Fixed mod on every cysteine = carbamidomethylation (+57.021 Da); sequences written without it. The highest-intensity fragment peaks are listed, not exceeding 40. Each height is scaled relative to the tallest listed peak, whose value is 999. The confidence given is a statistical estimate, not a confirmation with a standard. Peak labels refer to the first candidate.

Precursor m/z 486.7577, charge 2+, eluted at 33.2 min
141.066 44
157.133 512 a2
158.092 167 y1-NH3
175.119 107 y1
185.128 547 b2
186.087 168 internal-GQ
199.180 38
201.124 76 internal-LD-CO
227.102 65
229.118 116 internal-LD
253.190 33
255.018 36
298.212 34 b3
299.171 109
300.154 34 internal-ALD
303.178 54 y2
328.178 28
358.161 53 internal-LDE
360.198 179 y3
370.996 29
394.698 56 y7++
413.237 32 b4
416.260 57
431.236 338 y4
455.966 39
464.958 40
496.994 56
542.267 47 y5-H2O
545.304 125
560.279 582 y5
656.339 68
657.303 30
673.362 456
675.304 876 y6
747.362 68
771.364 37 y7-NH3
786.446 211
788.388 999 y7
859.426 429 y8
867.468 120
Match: LALDEAGQR (confident, 99%)
Mods: none
Precursor error: -2.8 ppm
Backbone bonds with an ion: 8 of 8
Source protein: Plasma membrane ascorbate-dependent reductase CYBRD1 (CYBRD1, Q53TN4)
Location: 275-283
Protein's organism: Homo sapiens
Neutral mass: 971.501 Da

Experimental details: Sample origin: Homo sapiens. For these spectra the fragmentation method was HCD.